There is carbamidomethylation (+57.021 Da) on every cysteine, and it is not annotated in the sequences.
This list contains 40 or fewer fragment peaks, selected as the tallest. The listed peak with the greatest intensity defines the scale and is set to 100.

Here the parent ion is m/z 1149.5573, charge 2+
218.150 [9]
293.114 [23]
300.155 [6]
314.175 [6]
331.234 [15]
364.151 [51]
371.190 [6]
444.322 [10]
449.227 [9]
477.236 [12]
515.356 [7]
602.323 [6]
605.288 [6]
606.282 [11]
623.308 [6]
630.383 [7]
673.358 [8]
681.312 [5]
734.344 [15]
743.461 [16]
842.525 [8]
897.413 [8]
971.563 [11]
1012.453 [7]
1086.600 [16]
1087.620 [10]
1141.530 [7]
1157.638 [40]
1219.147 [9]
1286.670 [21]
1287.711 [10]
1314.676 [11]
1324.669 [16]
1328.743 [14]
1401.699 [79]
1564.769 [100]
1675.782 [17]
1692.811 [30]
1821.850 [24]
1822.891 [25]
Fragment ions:
218.150 y2
331.234 y3
444.322 y4
515.356 y5
630.383 y6
743.461 y7
842.525 y8
971.563 y9
1086.600 y10
1157.638 y11
1286.670 y12
1401.699 y13
1564.769 y14
1692.811 y15
1821.850 y16
293.114 b2
364.151 b3
477.236 b4
606.282 b5
734.344 b6
897.413 b7
1675.782 y15-NH3
300.155 LDA internal
371.190 LEQ internal
Proposed sequence: YEALEQYDEADEVLDAIIAK
Chance of being right: 99%
Modified residues: none | Molecular formula: C102H156N22O38 | Mass error: +2.2 ppm | Explained intensity: 78% | Backbone bonds with an ion: 17 of 19 | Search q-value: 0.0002

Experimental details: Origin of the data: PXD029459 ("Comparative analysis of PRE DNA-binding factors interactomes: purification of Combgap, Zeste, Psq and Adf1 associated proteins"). Species of origin: Drosophila melanogaster. Conditions of this sample: strain: S2 cells; material: nuclear extract; extract: immunoprecipitation eluate. The protein sample was treated with trypsin for digestion. Acquired on Orbitrap Fusion Lumos.